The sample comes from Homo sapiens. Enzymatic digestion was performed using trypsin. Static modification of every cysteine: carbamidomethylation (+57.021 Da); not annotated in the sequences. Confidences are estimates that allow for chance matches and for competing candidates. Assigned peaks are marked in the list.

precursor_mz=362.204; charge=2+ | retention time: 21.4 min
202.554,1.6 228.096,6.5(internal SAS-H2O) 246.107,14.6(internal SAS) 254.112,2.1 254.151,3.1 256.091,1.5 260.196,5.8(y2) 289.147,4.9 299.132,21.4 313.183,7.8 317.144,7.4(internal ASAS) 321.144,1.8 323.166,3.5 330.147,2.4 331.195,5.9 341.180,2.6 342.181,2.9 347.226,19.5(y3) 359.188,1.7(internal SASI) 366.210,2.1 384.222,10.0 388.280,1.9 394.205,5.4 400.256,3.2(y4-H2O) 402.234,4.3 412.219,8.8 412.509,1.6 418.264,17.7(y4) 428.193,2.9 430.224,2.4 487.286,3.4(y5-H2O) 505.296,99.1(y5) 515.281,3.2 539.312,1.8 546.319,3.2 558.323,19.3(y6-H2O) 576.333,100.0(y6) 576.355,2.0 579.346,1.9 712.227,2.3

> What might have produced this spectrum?
FASASIK
Match confidence: 99%

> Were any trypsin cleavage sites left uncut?
There are none.

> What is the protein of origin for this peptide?
Insulin-like growth factor 2 mRNA-binding protein 1 (IGF2BP1, Q9NZI8), residues 434 to 440; the same sequence is also encoded elsewhere (other genes: 1).

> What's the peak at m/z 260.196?
m/z 260.196 is labelled y2, which refers to the last 2 residues (IK), charge 1+.

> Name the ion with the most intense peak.
It is y6 at m/z 576.333: the last 6 residues (ASASIK), charge 1+.